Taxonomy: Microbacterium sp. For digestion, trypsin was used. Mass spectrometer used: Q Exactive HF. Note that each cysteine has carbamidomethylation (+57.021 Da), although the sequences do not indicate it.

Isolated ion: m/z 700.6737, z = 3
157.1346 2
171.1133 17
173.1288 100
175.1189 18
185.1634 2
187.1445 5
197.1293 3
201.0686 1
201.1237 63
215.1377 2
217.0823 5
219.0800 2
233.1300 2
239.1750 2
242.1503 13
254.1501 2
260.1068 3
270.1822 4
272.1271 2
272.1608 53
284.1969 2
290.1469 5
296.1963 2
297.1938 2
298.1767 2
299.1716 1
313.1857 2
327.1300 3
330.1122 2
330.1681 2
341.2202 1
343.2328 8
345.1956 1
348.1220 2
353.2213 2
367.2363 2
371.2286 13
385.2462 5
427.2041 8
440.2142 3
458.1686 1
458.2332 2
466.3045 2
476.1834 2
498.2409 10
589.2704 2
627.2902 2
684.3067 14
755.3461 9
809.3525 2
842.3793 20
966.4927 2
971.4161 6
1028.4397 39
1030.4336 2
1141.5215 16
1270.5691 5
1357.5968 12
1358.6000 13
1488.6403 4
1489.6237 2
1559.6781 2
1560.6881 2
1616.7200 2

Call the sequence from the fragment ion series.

The precursor appears at m/z 700.6737 with charge 3+; its neutral mass is 2098.999 Da.

y fragments, read from the C-terminus, starting with one water and one proton (19.018):
y1 175.1189: +156.1011 = R
y2 290.1469: +115.0280 = D
y3 427.2041: +137.0572 = H
y4 498.2409: +71.0368 = A
y5 627.2902: +129.0493 = E
y6 684.3067: +57.0165 = G
y7 755.3461: +71.0394 = A
y8 842.3793: +87.0332 = S
y9 971.4161: +129.0368 = E
y10 1028.4397: +57.0236 = G
y11 1141.5215: +113.0818 = L/I
y12 1270.5691: +129.0476 = E
y13 1357.5968: +87.0277 = S
y14 1488.6403: +131.0435 = M
y15 1559.6781: +71.0378 = A
The whole peptide (MH+) lies 540.33 above the last y ion, matching an open gap

Stepping through the b ions from the N-terminus, beginning from a proton (1.007):
b2 201.1237: +200.1164 = a gap that could be L/I + S, or T + V
b3 272.1608: +71.0371 = A
b4 371.2286: +99.0678 = V

The complement of y 1559.6781 lies 170.11 from b 371.2286: a gap that could be A + V, or G + L/I

What the steps support is {200.1164}AV{170.11}AMSELGESAGEAHDR; they leave the rest open. Each L may be isoleucine.

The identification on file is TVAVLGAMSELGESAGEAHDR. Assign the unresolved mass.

200.1164 Da is TV, whose residues add up to 200.116.
170.11 Da is LG, whose residues add up to 170.106.
Total: 2098.995 Da calculated, 2098.999 Da from the precursor.

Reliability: 0.99
Matched peaks: int VA = 171.1133; a2 = 173.1288; y1 = 175.1189; int MS-H2O = 201.0686; b2 = 201.1237; int SE = 217.0823; int MS = 219.0800; int LGA = 242.1503; b3-H2O = 254.1501; int GAM = 260.1068; int VAV = 270.1822; b3 = 272.1608; int AVL = 284.1969; y2 = 290.1469; int MSE-H2O = 330.1122; int SEL = 330.1681; int AVLG = 341.2202; a4 = 343.2328; int MSE = 348.1220; b4-H2O = 353.2213; b4 = 371.2286; y3 = 427.2041; b5-H2O = 466.3045; y4 = 498.2409; y5 = 627.2902; y6 = 684.3067; y7 = 755.3461; y8 = 842.3793; y9 = 971.4161; y10 = 1028.4397; y11 = 1141.5215; y12 = 1270.5691; y13 = 1357.5968; y13 13C = 1358.6000; y14 = 1488.6403; y15 = 1559.6781; y15 13C = 1560.6881